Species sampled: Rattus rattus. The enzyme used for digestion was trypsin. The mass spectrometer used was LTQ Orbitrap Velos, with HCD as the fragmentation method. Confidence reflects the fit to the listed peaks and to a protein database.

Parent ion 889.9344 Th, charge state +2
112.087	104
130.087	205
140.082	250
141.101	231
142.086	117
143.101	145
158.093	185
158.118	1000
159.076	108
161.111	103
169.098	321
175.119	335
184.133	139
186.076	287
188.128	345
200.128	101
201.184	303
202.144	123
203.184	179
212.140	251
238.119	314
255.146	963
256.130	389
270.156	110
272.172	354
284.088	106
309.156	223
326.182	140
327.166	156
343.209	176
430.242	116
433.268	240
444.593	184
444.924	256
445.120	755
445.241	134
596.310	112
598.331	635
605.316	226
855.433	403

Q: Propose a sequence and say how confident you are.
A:
  [iTRAQ8plex]-QGDAGTM[Oxidation]AEPASAPR (99%)

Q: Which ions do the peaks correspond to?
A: 112.087 immonium R-NH3, 158.093 y1-NH3, 175.119 y1, 238.119 internal PAS-H2O, 255.146 y2-NH3, 256.130 internal PAS, 272.172 y2, 326.182 y3-NH3, 327.166 internal PASA, 343.209 y3, 430.242 y4, 433.268 b1, 598.331 y6, 605.316 b3

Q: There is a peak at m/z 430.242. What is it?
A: The ion at m/z 430.242 is y4, corresponding to the last 4 residues (SAPR), charge 1+.